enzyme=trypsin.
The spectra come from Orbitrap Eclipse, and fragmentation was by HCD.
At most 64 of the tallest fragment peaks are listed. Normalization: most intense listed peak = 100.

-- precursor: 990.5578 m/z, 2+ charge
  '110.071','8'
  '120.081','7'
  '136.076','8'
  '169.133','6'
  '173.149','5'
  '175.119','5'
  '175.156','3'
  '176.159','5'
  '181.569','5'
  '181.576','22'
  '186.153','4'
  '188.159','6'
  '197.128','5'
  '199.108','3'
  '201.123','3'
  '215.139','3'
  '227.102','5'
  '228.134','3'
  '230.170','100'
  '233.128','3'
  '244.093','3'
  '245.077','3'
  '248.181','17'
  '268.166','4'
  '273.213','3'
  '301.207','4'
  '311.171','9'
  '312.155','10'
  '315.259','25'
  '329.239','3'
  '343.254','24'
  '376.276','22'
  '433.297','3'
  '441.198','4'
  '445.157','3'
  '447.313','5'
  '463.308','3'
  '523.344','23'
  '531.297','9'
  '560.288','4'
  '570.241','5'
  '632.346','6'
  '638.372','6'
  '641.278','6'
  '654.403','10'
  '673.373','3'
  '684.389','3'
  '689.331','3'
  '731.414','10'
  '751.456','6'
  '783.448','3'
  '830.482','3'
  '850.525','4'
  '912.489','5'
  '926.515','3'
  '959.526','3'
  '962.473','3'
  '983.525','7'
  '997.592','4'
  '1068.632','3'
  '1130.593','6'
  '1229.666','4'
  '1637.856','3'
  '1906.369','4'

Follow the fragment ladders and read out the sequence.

With a charge of 2+, the precursor at m/z 990.5578 amounts to 1979.101 Da as a neutral molecule.

Series: y; read from: C-terminus; start: water plus a proton (19.018):
y1 376.276: +357.258 = K(+229.16)
y2 523.344: +147.068 = F
y3 638.372: +115.028 = D
y4 751.456: +113.084 = L/I
y5 850.525: +99.069 = V
y6 997.592: +147.067 = F
y7 1068.632: +71.040 = A
y ion 1637.856: +569.224 = a gap of unknown composition
Gap between the last y ion and the whole peptide (MH+): 342.25 = L/I with the terminal +229.16

Start at 1.007 (a proton) and follow the b series from the N-terminus:
b1 343.254: +342.247 = L/I with the terminal +229.16
b ion 654.403: +311.149 = a gap of unknown composition
b ion 783.448: +129.045 = E
b ion 912.489: +129.041 = E
b ion 983.525: +71.036 = A
b ion 1130.593: +147.068 = F
b ion 1229.666: +99.073 = V

These steps get as far as (+229.16)-L<311.149>EEAFVLDFK(+229.16), leaving the gaps open. Any L could be I.

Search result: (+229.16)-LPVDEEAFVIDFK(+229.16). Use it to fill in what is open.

PVD weighs 311.148, for the gap of 311.149.
Calculated mass 1979.102 Da; observed 1979.101 Da.

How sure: almost certain
Assignments:
ion	m/z
y1	376.276
y2	523.344
y3	638.372
y4	751.456
y5	850.525
y6	997.592
y7	1068.632
y12	1637.856
b1	343.254
b4	654.403
b5	783.448
b6	912.489
b7	983.525
b8	1130.593
b9	1229.666
a1	315.259
internal-PVD	312.155
internal-PVDE	441.198
internal-DEEA	445.157
internal-PVDEE	570.241
internal-PVDEEA	641.278
imm(F)	120.081
whole tag	230.170